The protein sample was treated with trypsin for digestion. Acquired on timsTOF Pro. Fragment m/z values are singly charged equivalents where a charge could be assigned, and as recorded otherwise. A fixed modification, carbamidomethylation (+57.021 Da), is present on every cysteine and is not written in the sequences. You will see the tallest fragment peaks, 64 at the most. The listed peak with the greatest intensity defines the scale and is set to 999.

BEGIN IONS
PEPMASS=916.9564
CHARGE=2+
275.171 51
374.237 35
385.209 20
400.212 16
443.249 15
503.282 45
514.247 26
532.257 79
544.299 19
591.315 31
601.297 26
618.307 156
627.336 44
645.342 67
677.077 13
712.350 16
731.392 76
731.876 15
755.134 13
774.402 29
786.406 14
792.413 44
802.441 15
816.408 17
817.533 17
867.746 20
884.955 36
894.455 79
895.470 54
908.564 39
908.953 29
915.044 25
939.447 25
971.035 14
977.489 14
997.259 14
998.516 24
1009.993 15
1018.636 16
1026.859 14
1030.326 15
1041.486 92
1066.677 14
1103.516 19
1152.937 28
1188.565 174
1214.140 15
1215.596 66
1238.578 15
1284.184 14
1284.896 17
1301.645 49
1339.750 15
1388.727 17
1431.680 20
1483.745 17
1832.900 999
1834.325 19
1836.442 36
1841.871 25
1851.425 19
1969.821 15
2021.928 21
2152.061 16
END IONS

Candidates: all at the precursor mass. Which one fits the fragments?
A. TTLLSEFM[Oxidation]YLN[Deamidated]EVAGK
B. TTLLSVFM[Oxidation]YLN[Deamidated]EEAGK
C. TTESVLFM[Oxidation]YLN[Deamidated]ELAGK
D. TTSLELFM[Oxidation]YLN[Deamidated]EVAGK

TTSLELFM[Oxidation]YLN[Deamidated]EVAGK, choice D.

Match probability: 0.99
Peak annotations: 275.17: y3, 374.24: y4, 385.21: b4-H2O, 443.25: int SLEL, 503.28: y5, 514.25: b5-H2O, 532.26: b5, 618.31: y6, 627.34: b6-H2O, 645.34: b6, 731.39: y7, 774.40: b7-H2O, 792.41: b7, 884.96: prec-CH4SO++, 894.46: y8, 939.45: b8, 977.49: y9-CH4SO, 1041.49: y9, 1188.57: y10, 1215.60: b10, 1301.65: y11, 1832.90: prec